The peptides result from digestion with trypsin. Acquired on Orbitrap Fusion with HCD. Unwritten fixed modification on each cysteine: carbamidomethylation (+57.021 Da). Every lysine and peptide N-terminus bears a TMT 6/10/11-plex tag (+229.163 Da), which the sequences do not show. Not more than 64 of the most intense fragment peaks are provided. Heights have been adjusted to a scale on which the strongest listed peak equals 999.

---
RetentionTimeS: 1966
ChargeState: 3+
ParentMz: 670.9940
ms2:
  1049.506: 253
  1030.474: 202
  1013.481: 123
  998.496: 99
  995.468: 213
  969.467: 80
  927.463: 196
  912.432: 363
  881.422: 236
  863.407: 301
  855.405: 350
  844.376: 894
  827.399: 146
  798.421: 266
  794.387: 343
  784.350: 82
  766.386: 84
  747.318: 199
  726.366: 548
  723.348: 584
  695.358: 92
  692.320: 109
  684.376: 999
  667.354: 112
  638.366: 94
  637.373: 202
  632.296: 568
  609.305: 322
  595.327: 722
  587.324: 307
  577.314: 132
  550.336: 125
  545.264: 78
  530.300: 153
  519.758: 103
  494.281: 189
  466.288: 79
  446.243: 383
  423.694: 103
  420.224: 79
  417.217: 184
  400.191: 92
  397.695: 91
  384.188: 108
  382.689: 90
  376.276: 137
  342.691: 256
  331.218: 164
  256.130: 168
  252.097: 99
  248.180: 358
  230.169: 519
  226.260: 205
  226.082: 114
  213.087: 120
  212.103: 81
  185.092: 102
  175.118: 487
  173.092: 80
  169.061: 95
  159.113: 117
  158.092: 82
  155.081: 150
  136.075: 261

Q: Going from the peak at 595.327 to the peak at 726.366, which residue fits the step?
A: Taking the difference yields 131.039, in agreement with methionine (M), residue mass 131.040.

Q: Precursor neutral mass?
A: Applying (m/z − 1.00728) × 3 yields 2009.960 Da.

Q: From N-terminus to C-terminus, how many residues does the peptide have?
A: Residue count: 16.

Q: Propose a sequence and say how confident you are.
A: {"TYTMEGTAENPGINQR": "almost certain"}

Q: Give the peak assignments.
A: 175.12 y1 | 417.22 y3 | 530.30 y4 | 587.32 y5 | 684.38 y6 | 342.69 y6^2 | 798.42 y7 | 927.46 y8 | 998.50 y9 | 331.22 b1 | 494.28 b2 | 595.33 b3 | 726.37 b4 | 855.41 b5 | 912.43 b6 | 1013.48 b7 | 158.09 y1-17 | 400.19 y3-17 | 667.35 y6-17 | 577.31 b3-18 | 995.47 b7-18 | 466.29 a2 | 155.08 int(PG) | 173.09 int(TA) | 212.10 int(NP) | 136.08 immonium Y | 230.17 whole tag

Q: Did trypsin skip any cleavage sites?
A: Zero missed sites.

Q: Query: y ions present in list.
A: y1, y3, y4, y5, y6, y7, y8 and y9.

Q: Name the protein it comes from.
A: Kinesin-like protein KIFC3 (KIFC3, Q9BVG8), residues 535 to 550.